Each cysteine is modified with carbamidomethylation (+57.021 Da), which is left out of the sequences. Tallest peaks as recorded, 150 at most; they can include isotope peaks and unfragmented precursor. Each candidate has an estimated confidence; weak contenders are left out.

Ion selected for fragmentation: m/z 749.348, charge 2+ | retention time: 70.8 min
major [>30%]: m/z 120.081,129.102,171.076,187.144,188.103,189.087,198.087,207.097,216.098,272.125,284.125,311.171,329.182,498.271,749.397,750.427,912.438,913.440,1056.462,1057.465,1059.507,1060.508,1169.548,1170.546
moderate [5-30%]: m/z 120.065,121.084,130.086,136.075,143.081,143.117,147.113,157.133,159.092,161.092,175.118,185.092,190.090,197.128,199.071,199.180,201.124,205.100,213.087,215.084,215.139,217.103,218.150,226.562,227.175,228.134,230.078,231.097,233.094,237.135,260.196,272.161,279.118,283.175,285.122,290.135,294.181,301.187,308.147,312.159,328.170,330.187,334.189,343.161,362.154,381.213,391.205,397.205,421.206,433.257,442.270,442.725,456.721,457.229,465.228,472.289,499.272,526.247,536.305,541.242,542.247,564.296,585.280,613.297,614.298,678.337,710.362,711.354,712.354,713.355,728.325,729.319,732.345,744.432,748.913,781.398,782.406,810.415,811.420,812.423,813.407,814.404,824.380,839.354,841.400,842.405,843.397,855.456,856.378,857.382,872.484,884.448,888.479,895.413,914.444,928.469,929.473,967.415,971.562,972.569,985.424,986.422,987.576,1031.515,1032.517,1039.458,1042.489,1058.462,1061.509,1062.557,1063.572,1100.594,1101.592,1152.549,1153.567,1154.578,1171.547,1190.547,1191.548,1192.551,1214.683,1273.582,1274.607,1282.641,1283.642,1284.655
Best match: MPVHVNYAFMTST
Estimated probability: 99%
Next best: n/a
Chemical formula: C67H100N16O19S2; Cleavages seen: 10 of 12; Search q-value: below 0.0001; From protein: ABC-type sugar transport system, periplasmic component (Ferpe_0452, H9UAP9); Observed mass: 1496.681 Da; Peptide ends: one end was not made by the enzyme; Stretches of unproven order: M1-V3
Labelled peaks: 120.065 y(1)+; 207.097 y(2)+; 308.147 y(3)+; 328.170 b(3)+; 465.228 b(4)+; 564.296 b(5)+; 678.337 b(6)+; 841.400 b(7)+; 421.206 b(7)++; 912.438 b(8)+; 456.721 b(8)++; 1059.507 b(9)+; 1190.547 b(10)+; 189.087 y(2)-H2O+; 290.135 y(3)-H2O+; 824.380 b(7)-NH3+; 895.413 b(8)-NH3+; 1042.489 b(9)-NH3+; 1273.582 b(11)-H2O+; 813.407 a(7)+; 884.448 a(8)+; 1031.515 a(9)+; 334.189 int. PVH; 433.257 int. PVHV; 710.362 int. PVHVNY; 120.081 imm(F); 136.075 imm(Y); 121.084 imm(F) iso1; 190.090 y(2)-H2O+ iso1; 814.404 a(7)+ iso1; 842.405 b(7)+ iso1; 913.440 b(8)+ iso1; 914.444 b(8)+ iso2; 1032.517 a(9)+ iso1; 1060.508 b(9)+ iso1; 1061.509 b(9)+ iso2; 1191.548 b(10)+ iso1; 1192.551 b(10)+ iso2

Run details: Derived from Fervidobacterium pennivorans DSM 9078. The sample was digested using trypsin. Instrument of acquisition: Orbitrap Exploris 480.